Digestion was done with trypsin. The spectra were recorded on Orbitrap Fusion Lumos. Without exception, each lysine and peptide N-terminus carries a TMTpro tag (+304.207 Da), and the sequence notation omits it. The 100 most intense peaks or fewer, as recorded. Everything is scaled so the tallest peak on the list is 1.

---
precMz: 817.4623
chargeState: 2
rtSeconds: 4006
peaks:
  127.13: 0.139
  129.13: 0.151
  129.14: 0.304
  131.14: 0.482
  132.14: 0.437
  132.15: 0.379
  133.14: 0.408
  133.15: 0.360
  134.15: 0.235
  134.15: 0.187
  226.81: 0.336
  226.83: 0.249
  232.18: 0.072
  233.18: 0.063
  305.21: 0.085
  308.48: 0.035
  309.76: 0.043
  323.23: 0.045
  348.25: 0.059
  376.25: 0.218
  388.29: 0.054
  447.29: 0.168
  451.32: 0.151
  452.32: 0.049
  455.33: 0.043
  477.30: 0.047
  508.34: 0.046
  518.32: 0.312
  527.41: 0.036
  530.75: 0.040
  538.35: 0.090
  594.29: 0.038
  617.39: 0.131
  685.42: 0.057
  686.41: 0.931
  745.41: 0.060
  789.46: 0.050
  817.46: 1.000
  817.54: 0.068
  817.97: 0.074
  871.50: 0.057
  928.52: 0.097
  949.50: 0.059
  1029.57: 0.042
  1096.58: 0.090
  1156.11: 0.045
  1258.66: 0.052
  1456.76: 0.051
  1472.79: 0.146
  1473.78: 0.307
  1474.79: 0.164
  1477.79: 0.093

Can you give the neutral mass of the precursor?
The neutral mass is 1632.910 Da, from (m/z − 1.00728) × 2.

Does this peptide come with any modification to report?
None.

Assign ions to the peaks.
451.32: y1 +K
538.35: y2 +S
685.42: y3 +F
871.50: y4 +W
928.52: y5 +G
1029.57: y6 +T
376.25: b1 +A
477.30: b2 +T
949.50: b6
1096.58: b7 +F
745.41: b5-H2O
348.25: a1
817.46: parent^2
305.21: whole tag
127.13: reporter
129.13: reporter
129.14: reporter
131.14: reporter
132.14: reporter
132.15: reporter
133.14: reporter
133.15: reporter
134.15: reporter
134.15: reporter
452.32: y1 iso1

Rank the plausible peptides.
ATQTGWFSK, almost certain, 99%

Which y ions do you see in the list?
y1, y2, y3, y4, y5 and y6.